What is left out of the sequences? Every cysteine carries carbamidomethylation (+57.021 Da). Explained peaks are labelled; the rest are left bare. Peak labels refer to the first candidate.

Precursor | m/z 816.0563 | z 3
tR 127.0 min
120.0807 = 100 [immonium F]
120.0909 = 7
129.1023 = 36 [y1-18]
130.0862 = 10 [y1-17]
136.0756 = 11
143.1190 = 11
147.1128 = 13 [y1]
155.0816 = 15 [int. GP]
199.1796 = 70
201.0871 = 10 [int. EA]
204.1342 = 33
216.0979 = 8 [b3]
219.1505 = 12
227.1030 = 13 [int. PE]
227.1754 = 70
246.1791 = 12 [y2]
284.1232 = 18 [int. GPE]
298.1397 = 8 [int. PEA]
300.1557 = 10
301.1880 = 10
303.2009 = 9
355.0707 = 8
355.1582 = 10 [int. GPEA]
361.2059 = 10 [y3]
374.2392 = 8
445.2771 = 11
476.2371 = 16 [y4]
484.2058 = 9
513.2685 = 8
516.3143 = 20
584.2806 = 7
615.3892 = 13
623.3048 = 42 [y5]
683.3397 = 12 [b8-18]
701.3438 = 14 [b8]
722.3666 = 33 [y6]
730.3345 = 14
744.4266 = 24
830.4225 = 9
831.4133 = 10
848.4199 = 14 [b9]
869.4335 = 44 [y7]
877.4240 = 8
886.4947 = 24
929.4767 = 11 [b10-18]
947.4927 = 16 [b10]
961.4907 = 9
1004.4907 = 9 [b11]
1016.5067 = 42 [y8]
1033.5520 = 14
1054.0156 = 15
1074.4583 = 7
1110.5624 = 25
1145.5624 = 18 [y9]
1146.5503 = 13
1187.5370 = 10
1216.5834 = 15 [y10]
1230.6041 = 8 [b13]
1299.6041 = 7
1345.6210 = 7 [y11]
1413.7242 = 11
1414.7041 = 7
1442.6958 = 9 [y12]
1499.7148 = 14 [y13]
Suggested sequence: ASGIGDTVFVGPEAEFFVFDDVK, 0.90
Modified residues: none
Precursor mass error: -11.0 ppm
Intensity explained: 52%
Backbone bonds with an ion: 16 of 22
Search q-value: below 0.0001
Stretches of unproven order: A1-G3, I4-V8
Another precursor seems to contribute: LLLGEGVEKEETDFAAEVAAAVKG (3+, m/z 816.10): y2 204.1342, b2 227.1754, y3 303.2009, y4 374.2392, y5 445.2771, y6 516.3143, y8 744.4266, y10 886.4947

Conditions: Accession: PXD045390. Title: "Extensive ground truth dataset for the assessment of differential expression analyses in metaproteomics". A ground-truth metaproteomics dataset built to benchmark statistical methods for differential protein abundance. Six microbes were grown in biological quadruplicate under one or two conditions (temperature, light, medium, or closely related strains) and their peptides were mixed at defined ratios into three background matrices (mouse feces, sterile corn root, gnotobiotic mouse feces), giving 13 mixes of different complexity in quadruplicate; pure cultures were also measured. Protease used: trypsin. Setup: Orbitrap Exploris 480, HCD.